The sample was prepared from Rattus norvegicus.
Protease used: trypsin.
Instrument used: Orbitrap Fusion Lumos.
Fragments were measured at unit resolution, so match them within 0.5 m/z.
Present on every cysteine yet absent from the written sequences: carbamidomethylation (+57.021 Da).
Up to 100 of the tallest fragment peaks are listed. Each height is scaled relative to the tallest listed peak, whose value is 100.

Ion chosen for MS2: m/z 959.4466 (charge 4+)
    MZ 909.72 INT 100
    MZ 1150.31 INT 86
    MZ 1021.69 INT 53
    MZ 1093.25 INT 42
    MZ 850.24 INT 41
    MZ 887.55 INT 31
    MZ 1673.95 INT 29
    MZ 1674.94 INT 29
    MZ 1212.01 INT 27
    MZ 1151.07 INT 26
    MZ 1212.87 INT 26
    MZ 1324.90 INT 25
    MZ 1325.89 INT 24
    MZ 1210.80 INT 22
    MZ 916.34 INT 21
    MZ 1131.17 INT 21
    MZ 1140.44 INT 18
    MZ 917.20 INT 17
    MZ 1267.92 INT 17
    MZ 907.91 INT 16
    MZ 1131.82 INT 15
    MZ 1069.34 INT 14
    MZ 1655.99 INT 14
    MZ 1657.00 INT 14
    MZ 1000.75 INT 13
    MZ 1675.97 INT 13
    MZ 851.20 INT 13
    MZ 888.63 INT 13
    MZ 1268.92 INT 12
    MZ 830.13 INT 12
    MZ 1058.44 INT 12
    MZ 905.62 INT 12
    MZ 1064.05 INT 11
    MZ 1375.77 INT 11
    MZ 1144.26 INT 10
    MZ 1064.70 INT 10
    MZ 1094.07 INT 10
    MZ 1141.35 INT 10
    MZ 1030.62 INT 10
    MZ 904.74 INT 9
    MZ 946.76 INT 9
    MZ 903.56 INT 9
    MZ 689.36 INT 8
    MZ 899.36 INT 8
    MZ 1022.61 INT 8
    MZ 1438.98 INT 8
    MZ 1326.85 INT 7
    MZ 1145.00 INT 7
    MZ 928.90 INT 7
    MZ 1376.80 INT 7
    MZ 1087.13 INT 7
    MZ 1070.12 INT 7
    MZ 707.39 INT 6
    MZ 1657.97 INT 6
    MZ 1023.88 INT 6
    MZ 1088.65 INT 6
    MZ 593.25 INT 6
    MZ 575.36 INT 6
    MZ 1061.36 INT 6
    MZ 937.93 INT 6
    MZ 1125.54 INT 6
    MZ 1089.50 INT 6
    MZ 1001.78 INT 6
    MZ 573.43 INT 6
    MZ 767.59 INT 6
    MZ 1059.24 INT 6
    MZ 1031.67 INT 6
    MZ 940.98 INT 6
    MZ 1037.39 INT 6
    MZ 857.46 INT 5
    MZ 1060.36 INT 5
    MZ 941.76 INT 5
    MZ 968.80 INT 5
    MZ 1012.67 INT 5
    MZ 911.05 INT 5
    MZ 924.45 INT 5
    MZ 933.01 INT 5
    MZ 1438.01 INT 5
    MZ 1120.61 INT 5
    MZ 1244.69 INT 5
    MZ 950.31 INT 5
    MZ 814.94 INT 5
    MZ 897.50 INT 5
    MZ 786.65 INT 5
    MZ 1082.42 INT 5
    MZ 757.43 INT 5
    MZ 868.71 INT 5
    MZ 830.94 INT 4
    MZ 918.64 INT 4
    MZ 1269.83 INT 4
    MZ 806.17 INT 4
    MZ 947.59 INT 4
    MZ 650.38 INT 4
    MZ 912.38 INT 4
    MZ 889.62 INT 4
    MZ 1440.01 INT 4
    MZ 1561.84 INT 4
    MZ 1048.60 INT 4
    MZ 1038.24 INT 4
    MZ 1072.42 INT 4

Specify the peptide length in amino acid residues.
The peptide is 36 residues long.

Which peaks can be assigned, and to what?
y6 at 573.43, y8 at 767.59, y14 at 1375.77, y16++ at 850.24, y22++ at 1140.44, y24+++ at 830.13, y27+++ at 916.34, y30+++ at 1064.05, y31+++ at 1093.25, y33+++ at 1150.31, y34+++ at 1212.01, b20++ at 1069.34, b9-NH3 at 1072.42, y32+++ or y22-H2O++ at 1131.17, y14 isotope at 1376.80

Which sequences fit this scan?
#1 SNWGNSQWEGSDAHPILAADWHPELGPDGHPVSVTA | 0.99